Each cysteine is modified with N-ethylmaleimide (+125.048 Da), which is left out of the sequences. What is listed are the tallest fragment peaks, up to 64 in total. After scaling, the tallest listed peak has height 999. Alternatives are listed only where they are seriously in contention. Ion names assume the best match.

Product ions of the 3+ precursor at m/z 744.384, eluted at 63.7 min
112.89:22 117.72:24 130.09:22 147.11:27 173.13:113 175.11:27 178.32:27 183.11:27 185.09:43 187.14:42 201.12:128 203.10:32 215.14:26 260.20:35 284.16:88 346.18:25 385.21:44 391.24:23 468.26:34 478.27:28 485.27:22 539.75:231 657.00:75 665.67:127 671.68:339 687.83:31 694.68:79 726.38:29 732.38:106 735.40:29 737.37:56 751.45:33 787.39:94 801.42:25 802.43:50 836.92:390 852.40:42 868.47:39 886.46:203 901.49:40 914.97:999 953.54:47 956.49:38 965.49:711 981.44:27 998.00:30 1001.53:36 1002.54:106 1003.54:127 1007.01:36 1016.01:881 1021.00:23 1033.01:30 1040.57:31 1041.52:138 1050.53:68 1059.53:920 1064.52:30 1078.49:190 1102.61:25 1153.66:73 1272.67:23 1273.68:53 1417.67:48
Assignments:
130.09 → y1-NH3
147.11 → y1
173.13 → a2
175.11 → int. TT-CO
183.11 → b2-H2O
185.09 → int. TT-H2O
201.12 → b2
203.10 → int. TT
260.20 → y2
284.16 → b3-H2O
385.21 → b4-H2O
391.24 → y3
478.27 → y4
539.75 → y9++
737.37 → y6
787.39 → y13++
836.92 → y14++
852.40 → y7
886.46 → y15++
914.97 → y16++
956.49 → y17-H2O++
965.49 → y17++
981.44 → y8
1007.01 → y18-H2O++
1016.01 → y18++
1050.53 → y19-H2O++
1059.53 → y19++
1078.49 → y9
1153.66 → b11
1417.67 → y12
Suggested sequence: ISTTGVVRPLEPEDQMSMLK, 0.99
Formula: C95H163N25O32S2
Calculated mass: 2230.1337 Da
Bond coverage: 16 of 19
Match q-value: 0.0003
Probably mixed in: TLGNVTVEQVVGGGR, 2+, precursor 743.40. Ions: b2 215.14, y4 346.18, b5 485.27, y8 801.42, y10 1001.53

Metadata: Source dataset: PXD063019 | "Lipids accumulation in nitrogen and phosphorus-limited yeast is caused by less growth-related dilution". Species in the dataset: Yarrowia lipolytica and Rhodotorula toruloides. The sample: strain: IFO0880; material: cells; method: label-free data-dependent acquisition, Orbitrap Fusion Lumos. Digest: trypsin. Fragmentation by HCD.